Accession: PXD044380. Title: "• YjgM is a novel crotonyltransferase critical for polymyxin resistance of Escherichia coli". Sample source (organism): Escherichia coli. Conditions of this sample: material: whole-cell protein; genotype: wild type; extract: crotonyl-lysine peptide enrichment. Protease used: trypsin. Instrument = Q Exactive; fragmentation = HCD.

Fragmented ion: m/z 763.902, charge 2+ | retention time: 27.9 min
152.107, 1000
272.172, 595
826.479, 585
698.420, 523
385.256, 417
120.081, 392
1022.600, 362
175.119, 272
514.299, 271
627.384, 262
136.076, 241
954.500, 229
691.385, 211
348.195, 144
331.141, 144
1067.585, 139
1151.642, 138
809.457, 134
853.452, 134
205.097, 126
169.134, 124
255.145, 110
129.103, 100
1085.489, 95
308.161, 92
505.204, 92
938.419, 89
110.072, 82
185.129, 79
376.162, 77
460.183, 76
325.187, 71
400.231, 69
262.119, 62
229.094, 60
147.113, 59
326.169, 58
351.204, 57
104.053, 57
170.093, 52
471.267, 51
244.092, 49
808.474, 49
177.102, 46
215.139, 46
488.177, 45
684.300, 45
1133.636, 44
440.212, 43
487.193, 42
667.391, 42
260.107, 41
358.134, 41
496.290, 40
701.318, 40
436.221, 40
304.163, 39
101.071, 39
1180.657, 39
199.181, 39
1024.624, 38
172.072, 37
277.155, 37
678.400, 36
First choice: FGGNEK[Crotonyl]QALELPR [confident]
Molecular formula: C68H107N19O21 | Calculated mass: 1525.7889 Da | Share of listed intensity explained: 60% | Backbone bonds with an ion: 11 of 12 | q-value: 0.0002 | Protein: Trigger factor (tig, P0A851) | Protein positions: 322-334 | Protein's organism: Escherichia coli
Peak labels:
152.107, 1000 = unknown
272.172, 595 = y2
826.479, 585 = y7
698.420, 523 = y6
385.256, 417 = y3
120.081, 392 = Imm-F
1022.600, 362 = y8
175.119, 272 = y1
514.299, 271 = y4
627.384, 262 = y5
136.076, 241 = unknown
954.500, 229 = unknown
691.385, 211 = unknown
348.195, 144 = unknown
331.141, 144 = unknown
1067.585, 139 = unknown
1151.642, 138 = y9
809.457, 134 = y7-NH3
853.452, 134 = unknown
205.097, 126 = b2
169.134, 124 = unknown
255.145, 110 = y2-NH3
129.103, 100 = unknown
1085.489, 95 = unknown
308.161, 92 = EK[Crotonyl]-H2O internal
505.204, 92 = b5
938.419, 89 = unknown
110.072, 82 = unknown
185.129, 79 = AL internal
376.162, 77 = b4
460.183, 76 = unknown
325.187, 71 = K[Crotonyl]Q internal
400.231, 69 = unknown
262.119, 62 = b3
229.094, 60 = GGN internal
147.113, 59 = unknown
326.169, 58 = EK[Crotonyl] internal
351.204, 57 = unknown
104.053, 57 = unknown
170.093, 52 = unknown
471.267, 51 = unknown
244.092, 49 = NE internal
808.474, 49 = y7-H2O
177.102, 46 = a2
215.139, 46 = unknown
488.177, 45 = b5-NH3
684.300, 45 = b6-NH3
1133.636, 44 = y9-H2O
440.212, 43 = NEK[Crotonyl] internal
487.193, 42 = b5-H2O
667.391, 42 = unknown
260.107, 41 = unknown
358.134, 41 = GGNE internal
496.290, 40 = y4-H2O
701.318, 40 = unknown
436.221, 40 = unknown
304.163, 39 = unknown
101.071, 39 = Imm-Q
1180.657, 39 = unknown
199.181, 39 = unknown
1024.624, 38 = unknown
172.072, 37 = GN internal
277.155, 37 = unknown
678.400, 36 = unknown